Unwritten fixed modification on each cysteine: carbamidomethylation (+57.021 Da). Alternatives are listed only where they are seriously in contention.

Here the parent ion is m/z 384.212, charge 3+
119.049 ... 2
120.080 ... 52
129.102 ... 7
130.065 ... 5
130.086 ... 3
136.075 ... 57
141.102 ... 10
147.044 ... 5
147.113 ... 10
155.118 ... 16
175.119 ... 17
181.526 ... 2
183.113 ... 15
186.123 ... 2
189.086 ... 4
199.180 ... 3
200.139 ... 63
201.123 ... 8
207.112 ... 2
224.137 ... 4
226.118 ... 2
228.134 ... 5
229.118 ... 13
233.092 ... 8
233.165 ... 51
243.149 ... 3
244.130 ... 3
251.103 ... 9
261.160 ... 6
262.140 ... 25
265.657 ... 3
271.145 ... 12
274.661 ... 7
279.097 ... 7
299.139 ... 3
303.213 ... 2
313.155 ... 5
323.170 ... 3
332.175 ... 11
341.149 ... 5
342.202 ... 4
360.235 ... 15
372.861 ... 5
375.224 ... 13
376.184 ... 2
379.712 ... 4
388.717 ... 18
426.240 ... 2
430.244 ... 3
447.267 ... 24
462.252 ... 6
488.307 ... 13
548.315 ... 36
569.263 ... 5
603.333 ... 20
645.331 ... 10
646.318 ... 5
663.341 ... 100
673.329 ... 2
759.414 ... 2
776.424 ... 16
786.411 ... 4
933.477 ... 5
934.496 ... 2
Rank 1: NIFIDTSGKR (confidence 0.99)
Modifications: none
Molecular formula: C50H83N15O16
Monoisotopic mass: 1149.6142 Da
Explained intensity: 63%
Cleavages seen: 8 of 9
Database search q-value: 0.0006
Precursor neutral mass: 1149.614 Da
Assignments: 663.341 is y_6 | 200.139 is a_2 | 120.080 is F immonium | 233.165 is int(IF-CO) | 548.315 is y_5 | 447.267 is y_4 | 388.717 is y_7^2 | 175.119 is y_1 | 776.424 is y_7 | 360.235 is y_3 | 229.118 is int(ID) | 332.175 is y_6^2 | 645.331 is y_6-H2O | 201.123 is int(ID-CO) | 274.661 is y_5^2 | 261.160 is int(IF) | 462.252 is y_8^2 | 228.134 is b_2 | 646.318 is y_6-NH3 | 379.712 is y_7-H2O^2 | 189.086 is int(TS) | 224.137 is y_4^2 | 265.657 is y_5-H2O^2 | 323.170 is y_6-H2O^2 | 430.244 is y_4-NH3 | 303.213 is y_2 | 376.184 is int(FID) | 186.123 is int(GK)

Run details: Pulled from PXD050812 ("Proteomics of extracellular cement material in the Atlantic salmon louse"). Species sampled: Lepeophtheirus salmonis. Conditions of this sample: material: cement (egg string material); time: adult female; extract: SDS-PAGE gel band at 100 kDa. Digested with trypsin. Instrument: Orbitrap Eclipse, HCD.